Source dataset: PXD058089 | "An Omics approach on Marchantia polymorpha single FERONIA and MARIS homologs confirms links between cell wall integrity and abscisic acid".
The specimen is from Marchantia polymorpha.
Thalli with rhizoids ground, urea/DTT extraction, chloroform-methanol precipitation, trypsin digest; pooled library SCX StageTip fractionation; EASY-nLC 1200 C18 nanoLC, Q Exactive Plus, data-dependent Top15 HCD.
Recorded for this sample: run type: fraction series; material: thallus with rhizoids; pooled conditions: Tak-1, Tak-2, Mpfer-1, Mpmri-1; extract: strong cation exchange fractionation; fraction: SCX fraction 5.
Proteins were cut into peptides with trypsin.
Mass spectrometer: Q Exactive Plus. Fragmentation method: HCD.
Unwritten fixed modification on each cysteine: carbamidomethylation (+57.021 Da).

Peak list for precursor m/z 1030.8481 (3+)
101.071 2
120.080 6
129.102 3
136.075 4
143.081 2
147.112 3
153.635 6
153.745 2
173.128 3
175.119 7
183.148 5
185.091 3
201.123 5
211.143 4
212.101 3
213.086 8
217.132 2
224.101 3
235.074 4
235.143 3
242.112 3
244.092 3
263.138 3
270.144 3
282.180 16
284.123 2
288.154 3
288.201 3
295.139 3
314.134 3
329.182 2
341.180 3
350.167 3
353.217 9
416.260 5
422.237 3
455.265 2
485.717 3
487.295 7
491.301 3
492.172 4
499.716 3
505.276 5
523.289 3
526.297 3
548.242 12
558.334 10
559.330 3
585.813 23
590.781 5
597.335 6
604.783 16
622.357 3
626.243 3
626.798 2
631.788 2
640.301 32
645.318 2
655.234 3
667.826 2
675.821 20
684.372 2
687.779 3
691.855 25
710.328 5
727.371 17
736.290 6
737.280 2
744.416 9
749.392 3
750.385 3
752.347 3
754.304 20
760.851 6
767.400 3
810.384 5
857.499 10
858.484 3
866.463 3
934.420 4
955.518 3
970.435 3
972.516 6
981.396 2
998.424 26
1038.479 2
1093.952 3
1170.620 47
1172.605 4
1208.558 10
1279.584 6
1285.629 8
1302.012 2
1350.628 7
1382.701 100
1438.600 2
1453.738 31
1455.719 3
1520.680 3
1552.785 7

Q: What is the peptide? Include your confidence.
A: VYSM(+15.99)EQPFPLAASTVAPDPTDLWAAQIR, 99%

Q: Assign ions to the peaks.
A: 1382.701 is y12+, 1170.620 is y10+, 1453.738 is y13+, 998.424 is b8+, 691.855 is y12++, 585.813 is y10++, 754.304 is b6+, 727.371 is y13++, 282.180 is int. PLA, 1208.558 is b10+, 857.499 is y7+, 558.334 is y5+, 744.416 is y6+, 353.217 is int. PLAA, 1285.629 is y11+, 213.086 is int. PD, 1350.628 is b12+, 175.119 is y1+, 487.295 is y4+, 1552.785 is y14+, 736.290 is b6-H2O+, 597.335 is int. PFPLAA, 1279.584 is b11+, 120.080 is imm. F, 972.516 is y8+, 183.148 is int. PL-CO, 416.260 is y3+, 201.123 is int. TV, 492.172 is int. SM(+15.99)EQ, 136.075 is imm. Y, 211.143 is int. PL, 934.420 is b8-CH4SO+, 235.074 is int. SM(+15.99), 526.297 is int. PFPLA, 263.138 is b2+, 173.128 is int. TV-CO, 314.134 is int. DPT, 626.243 is b5+, 235.143 is a2+, 350.167 is b3+, 1520.680 is b14-H2O+, 185.091 is int. PD-CO, 288.201 is y2+, 270.144 is int. STV-H2O, 288.154 is int. STV, 284.123 is int. APD, 455.265 is int. PFPL, 101.071 is imm. Q, 737.280 is b6-NH3+, 981.396 is b8-NH3+, 143.081 is int. AA

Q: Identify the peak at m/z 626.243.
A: m/z 626.243 is due to b5+, that is, the first 5 residues (VYSME), charge 1+.

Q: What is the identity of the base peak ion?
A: The peak at m/z 1382.701 comes from y12+, that is, the last 12 residues (PDPTDLWAAQIR), charge 1+.

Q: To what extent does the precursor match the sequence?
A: The calculated value is m/z 1030.8462, and the resulting error is +1.8 ppm.